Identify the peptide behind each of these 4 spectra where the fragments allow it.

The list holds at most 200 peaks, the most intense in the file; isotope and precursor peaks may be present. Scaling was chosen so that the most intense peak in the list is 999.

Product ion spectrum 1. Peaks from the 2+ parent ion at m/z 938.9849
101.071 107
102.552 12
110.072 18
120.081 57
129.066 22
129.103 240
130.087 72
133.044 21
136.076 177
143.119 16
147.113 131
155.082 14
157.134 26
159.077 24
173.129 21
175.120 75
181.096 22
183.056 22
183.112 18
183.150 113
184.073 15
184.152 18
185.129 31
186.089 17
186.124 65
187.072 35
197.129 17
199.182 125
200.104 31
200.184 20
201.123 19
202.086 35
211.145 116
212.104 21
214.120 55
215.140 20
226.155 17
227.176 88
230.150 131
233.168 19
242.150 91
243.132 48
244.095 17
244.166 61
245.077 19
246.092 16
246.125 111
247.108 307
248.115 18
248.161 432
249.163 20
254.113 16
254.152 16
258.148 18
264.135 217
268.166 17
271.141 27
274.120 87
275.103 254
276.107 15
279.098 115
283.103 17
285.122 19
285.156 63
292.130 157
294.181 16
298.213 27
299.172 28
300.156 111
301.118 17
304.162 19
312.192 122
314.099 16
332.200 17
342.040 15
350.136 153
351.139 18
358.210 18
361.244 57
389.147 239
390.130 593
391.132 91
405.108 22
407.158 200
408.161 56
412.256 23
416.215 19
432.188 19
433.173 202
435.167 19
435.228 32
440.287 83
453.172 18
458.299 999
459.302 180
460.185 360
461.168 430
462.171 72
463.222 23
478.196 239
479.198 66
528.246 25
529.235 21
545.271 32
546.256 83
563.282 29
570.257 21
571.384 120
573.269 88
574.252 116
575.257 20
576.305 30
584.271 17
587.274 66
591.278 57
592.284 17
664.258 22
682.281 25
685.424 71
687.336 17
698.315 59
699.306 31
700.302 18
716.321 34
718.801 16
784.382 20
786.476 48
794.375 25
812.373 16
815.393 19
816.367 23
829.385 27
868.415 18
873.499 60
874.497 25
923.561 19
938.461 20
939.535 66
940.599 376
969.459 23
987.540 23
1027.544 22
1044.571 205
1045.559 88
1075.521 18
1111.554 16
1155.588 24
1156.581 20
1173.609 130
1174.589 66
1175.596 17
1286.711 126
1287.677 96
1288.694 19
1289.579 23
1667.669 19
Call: QYDAILEGNSTNLPITK
How sure: firm
Protein match: ER membrane protein complex subunit 2 (NCU04651, Q1K6G4) | Taxon: Neurospora crassa | Measured neutral mass: 1875.955 Da
Fragment assignments: 101.071 a1, 129.103 y1-H2O, 130.087 y1-NH3, 136.076 imm. Y, 147.113 y1, 157.134 int. AI-CO, 159.077 int. DA-CO, 183.150 int. LP-CO, 184.152 int. LP-CO isotope, 185.129 int. AI, 187.072 int. DA, 197.129 int. IT-H2O, 199.182 int. IL-CO, 200.184 int. IL-CO isotope, 211.145 int. LP, 215.140 int. IT, 227.176 int. IL, 230.150 y2-H2O, 248.161 y2, 249.163 y2 isotope, 264.135 a2, 274.120 b2-H2O, 275.103 b2-NH3, 276.107 b2-NH3 isotope, 279.098 int. YD, 292.130 b2, 294.181 int. PIT-H2O, 298.213 int. AIL, 300.156 int. DAI, 312.192 int. PIT, 350.136 int. YDA, 351.139 int. YDA isotope, 361.244 y3, 389.147 b3-H2O, 390.130 b3-NH3, 391.132 b3-NH3 isotope, 407.158 b3, 408.161 b3 isotope, 416.215 int. STNL, 440.287 y4-H2O, 458.299 y4, 459.302 y4 isotope, 460.185 b4-H2O, 461.168 b4-NH3, 462.171 b4-NH3 isotope, 463.222 int. YDAI, 478.196 b4, 479.198 b4 isotope, 563.282 a5, 571.384 y5, 573.269 b5-H2O, 574.252 b5-NH3, 575.257 b5-NH3 isotope, 591.278 b5, 592.284 b5 isotope, 685.424 y6, 687.336 b6-NH3, 786.476 y7, 815.393 b7-H2O, 816.367 b7-NH3, 873.499 y8, 874.497 y8 isotope, 987.540 y9, 1027.544 y10-NH3, 1044.571 y10, 1155.588 y11-H2O, 1173.609 y11, 1286.711 y12, 1289.579 b12-NH3

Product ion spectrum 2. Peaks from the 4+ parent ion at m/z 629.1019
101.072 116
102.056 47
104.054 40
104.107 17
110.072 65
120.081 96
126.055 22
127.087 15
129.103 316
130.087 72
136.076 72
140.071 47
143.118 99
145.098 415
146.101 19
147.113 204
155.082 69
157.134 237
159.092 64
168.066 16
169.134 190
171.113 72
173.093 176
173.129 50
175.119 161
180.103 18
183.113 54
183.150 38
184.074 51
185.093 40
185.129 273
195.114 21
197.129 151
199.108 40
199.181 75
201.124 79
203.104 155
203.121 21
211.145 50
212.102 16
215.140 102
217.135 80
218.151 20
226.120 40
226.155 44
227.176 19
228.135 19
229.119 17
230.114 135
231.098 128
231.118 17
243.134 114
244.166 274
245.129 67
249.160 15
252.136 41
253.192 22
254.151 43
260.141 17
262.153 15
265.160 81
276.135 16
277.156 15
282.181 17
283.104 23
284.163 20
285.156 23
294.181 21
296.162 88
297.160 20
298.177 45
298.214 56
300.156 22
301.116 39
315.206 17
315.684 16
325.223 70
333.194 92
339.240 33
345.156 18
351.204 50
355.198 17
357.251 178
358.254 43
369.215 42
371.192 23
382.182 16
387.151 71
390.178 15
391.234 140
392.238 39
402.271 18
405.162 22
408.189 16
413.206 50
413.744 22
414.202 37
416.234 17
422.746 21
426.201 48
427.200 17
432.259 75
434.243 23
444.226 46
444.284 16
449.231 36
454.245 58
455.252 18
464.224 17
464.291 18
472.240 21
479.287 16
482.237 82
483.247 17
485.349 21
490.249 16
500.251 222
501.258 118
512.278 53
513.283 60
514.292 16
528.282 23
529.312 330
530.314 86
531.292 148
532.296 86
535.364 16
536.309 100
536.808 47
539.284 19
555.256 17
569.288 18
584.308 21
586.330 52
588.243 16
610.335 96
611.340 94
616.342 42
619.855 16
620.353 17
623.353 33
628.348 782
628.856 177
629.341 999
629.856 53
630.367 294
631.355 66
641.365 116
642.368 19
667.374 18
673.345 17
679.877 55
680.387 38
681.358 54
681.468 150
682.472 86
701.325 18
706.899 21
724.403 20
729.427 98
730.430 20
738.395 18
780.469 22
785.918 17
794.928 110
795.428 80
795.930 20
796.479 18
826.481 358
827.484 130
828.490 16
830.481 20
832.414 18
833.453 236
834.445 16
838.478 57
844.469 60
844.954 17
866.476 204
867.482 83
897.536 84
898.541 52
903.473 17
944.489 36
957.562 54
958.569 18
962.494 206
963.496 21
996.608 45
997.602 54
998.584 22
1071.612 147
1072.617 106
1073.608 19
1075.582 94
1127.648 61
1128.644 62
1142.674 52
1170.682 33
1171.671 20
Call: TESSLPGHLRPSVINVPVTPGISR
How sure: good
Protein match: Trehalose-phosphatase (NCU05041, Q7RX47) | Taxon: Neurospora crassa | Measured neutral mass: 2512.378 Da
Fragment assignments: 102.056 imm. E, 110.072 imm. H, 175.119 y1, 203.104 a2, 231.098 b2, 245.129 y2-NH3, 262.153 y2, 265.160 y5²⁺, 315.684 y6²⁺, 387.151 b4-H2O, 405.162 b4, 413.744 y8²⁺, 432.259 y4, 512.278 y5-NH3, 529.312 y5, 530.314 y5 isotope, 681.358 b13²⁺, 729.427 y7, 730.430 y7 isotope, 785.918 b15-H2O²⁺, 794.928 b15²⁺, 795.428 b15²⁺ isotope, 795.930 b15²⁺ 2nd isotope, 796.479 y15²⁺, 826.481 y8, 827.484 y8 isotope, 828.490 y8 2nd isotope, 844.469 b16²⁺, 998.584 y19²⁺

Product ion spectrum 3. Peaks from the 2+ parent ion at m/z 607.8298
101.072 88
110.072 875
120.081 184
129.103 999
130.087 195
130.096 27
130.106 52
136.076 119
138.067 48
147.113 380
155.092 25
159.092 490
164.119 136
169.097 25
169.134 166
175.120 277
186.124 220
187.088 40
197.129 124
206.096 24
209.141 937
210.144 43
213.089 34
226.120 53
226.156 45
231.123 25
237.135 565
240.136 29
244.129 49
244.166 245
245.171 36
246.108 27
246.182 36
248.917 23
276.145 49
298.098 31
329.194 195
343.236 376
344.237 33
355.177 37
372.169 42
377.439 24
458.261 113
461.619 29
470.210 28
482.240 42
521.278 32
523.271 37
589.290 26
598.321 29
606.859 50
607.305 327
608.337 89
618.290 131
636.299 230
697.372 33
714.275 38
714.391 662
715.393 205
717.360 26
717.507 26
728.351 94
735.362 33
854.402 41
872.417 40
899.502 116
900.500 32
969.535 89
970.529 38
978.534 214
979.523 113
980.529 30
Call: HVTGSFKDPVK
How sure: firm
Protein match: Phosphoribosylaminoimidazole carboxylase (NCU03194, Q7SGX5) | Taxon: Neurospora crassa | Measured neutral mass: 1213.645 Da
Fragment assignments: 110.072 imm. H, 120.081 imm. F, 129.103 y1-H2O, 130.087 y1-NH3, 130.106 y1-H2O isotope, 147.113 y1, 169.134 int. PV-CO, 197.129 int. PV, 209.141 a2, 210.144 a2 isotope, 213.089 int. DP, 237.135 b2, 244.129 int. KD, 246.108 int. TGS, 246.182 y2, 343.236 y3, 344.237 y3 isotope, 458.261 y4, 482.240 b5, 854.402 b8-H2O, 872.417 b8, 978.534 y9

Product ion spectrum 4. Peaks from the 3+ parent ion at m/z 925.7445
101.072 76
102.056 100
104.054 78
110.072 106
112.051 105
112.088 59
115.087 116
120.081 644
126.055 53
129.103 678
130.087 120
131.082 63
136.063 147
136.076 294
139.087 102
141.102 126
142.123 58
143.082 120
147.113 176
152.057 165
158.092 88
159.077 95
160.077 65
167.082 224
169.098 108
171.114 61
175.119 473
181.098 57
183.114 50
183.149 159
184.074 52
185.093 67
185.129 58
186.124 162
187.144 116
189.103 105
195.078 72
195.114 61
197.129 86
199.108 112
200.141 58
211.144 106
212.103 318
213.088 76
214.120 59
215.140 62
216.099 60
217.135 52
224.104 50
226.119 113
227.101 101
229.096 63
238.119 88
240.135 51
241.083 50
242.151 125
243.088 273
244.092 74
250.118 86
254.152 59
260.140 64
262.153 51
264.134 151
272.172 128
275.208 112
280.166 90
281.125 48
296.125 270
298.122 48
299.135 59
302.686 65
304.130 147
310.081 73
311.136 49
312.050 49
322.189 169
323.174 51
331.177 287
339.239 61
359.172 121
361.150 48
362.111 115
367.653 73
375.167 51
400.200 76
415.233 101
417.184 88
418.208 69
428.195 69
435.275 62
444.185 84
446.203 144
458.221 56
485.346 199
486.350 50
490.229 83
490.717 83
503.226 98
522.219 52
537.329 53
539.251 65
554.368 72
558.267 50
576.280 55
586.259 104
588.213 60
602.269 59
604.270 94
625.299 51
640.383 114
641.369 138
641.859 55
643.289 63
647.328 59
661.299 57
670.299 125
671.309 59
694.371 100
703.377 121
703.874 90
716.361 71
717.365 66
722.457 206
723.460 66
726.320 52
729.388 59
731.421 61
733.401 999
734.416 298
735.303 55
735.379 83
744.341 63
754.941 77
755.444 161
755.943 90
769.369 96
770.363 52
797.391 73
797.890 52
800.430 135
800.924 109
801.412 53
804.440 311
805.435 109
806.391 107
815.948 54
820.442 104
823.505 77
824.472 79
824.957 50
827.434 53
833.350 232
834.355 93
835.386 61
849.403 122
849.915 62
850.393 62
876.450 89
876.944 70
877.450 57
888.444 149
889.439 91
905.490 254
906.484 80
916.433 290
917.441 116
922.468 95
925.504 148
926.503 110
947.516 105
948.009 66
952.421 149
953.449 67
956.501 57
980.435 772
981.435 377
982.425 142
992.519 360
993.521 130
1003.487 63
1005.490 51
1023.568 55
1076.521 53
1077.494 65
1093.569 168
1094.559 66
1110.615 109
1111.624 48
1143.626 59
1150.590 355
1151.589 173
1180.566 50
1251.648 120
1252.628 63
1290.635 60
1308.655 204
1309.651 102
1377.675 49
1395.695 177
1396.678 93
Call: M(+15.99)MSRPDVFPPS(+79.97)PESAETPAS(+79.97)PLKK
How sure: fair
Alternatives: MM(+15.99)SRPDVFPPSPES(+79.97)AETPAS(+79.97)PLKK - speculative; M(+15.99)MSRPDVFPPSPES(+79.97)AETPAS(+79.97)PLKK - speculative
The fragments leave the site open.
Protein match: Zinc finger C2H2 LYAR-type domain-containing protein (NCU03274, V5IR20) | Taxon: Neurospora crassa | Measured neutral mass: 2774.212 Da
Fragment assignments (first sequence): 102.056 imm. E, 104.054 imm. M, 112.088 imm. R-NH3, 120.081 imm. F, 129.103 y1-H2O, 130.087 y1-NH3, 147.113 y1, 275.208 y2, 367.653 b6²⁺, 417.184 b7²⁺, 458.221 b4-CH4SO, 485.346 y4, 486.350 y4 isotope, 490.717 b8²⁺, 522.219 b4, 539.251 b9²⁺, 554.368 y5-H3PO4, 670.299 b6-CH4SO, 722.457 y7-H3PO4, 723.460 y7-H3PO4 isotope, 769.369 b7-CH4SO, 820.442 y7, 823.505 y8-H3PO4, 849.403 y16-H3PO4²⁺, 916.433 b8-CH4SO, 917.441 b8-CH4SO isotope, 980.435 b8, 981.435 b8 isotope, 1077.494 b9, 1110.615 y11-H3PO4, 1111.624 y11-H3PO4 isotope

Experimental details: The sample derives from Neurospora crassa. Peptides were generated by digestion with trypsin. The peptides were measured on Q Exactive.